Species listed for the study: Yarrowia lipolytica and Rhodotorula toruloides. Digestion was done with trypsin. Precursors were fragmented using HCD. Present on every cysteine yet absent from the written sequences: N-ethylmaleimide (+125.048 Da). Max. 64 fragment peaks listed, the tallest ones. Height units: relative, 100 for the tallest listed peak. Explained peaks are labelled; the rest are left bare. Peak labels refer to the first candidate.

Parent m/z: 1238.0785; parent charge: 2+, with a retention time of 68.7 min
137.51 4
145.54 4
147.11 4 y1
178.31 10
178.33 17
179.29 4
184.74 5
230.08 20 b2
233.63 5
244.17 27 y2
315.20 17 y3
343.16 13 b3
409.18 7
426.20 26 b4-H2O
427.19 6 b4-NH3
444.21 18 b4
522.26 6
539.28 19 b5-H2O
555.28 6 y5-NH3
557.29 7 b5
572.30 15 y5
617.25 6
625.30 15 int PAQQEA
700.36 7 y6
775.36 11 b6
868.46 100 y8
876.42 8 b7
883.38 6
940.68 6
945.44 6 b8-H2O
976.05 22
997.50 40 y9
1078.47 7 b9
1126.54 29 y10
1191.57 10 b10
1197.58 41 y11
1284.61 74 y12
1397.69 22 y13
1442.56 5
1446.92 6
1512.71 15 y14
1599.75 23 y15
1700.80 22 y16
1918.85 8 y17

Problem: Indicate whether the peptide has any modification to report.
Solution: Yes, the peptide is modified: dioxidation on W6.

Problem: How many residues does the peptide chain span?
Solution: Residues: 22.

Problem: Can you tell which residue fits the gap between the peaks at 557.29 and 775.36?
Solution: Subtraction gives 218.07, which matches the residue mass of tryptophan (W) with dioxidation (218.07).

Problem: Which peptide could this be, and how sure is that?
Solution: DNLTLW(+31.99)TSDLSAEEPAQQEAPK
Match probability: 0.90

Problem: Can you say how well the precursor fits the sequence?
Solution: -1.0 ppm, based on a calculated m/z of 1238.0797.